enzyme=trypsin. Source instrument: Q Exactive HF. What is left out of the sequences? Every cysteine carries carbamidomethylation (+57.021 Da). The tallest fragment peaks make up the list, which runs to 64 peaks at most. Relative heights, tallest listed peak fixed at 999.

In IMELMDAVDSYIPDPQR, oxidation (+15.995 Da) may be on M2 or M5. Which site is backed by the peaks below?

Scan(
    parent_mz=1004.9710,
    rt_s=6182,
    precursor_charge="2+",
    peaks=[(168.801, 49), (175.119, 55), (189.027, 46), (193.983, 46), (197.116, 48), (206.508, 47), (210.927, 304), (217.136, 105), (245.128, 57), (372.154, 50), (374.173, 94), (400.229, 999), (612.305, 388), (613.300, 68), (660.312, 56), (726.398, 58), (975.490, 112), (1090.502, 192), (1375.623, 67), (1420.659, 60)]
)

Position of the modification: M5. Written out: IMELM[+15.9949]DAVDSYIPDPQR. Evidence: b2 at 245.128 and b3 at 374.173. Fits M5. Does not fit M2.

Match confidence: 0.98
Matched peaks: y1 at 175.12, a2 at 217.14, b2 at 245.13, b3 at 374.17, y3 at 400.23, y5 at 612.31, y8 at 975.49, y9 at 1090.50, y12 at 1375.62